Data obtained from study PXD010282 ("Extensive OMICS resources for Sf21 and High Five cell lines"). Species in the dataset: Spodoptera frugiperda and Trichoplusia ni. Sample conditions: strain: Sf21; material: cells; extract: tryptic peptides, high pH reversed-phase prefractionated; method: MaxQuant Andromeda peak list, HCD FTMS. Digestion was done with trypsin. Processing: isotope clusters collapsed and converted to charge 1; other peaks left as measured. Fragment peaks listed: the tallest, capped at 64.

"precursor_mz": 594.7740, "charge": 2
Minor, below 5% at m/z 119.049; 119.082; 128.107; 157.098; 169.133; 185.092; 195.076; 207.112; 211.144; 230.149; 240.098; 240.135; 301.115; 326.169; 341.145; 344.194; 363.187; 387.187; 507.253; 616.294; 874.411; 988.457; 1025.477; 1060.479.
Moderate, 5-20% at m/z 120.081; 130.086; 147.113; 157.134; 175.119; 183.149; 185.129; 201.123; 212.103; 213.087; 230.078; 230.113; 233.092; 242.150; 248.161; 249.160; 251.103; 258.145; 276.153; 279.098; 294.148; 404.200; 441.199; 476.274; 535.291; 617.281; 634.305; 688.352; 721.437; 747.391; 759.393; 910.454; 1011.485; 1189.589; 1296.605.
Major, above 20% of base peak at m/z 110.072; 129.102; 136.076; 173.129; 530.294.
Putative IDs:
#1 YDYIQTEEK, 99%
Modified residues: none
Calculated mass: 1187.5346 Da
Bonds covered: 6 of 8
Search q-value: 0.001
Protein: Alanine--tRNA ligase (LOC118263761, A0A9R0EGM3)
Location: 516-524
Annotation: {"129.102": "y(1)-18", "130.086": "y(1)-17", "136.076": "immonium Y", "147.113": "y(1)", "251.103": "a(2)", "258.145": "y(2)-18", "276.153": "y(2)", "279.098": "b(2)", "387.187": "y(3)-18", "616.294": "y(5)-18", "617.281": "y(5)-17", "634.305": "y(5)", "747.391": "y(6)", "910.454": "y(7)", "1025.477": "y(8)"}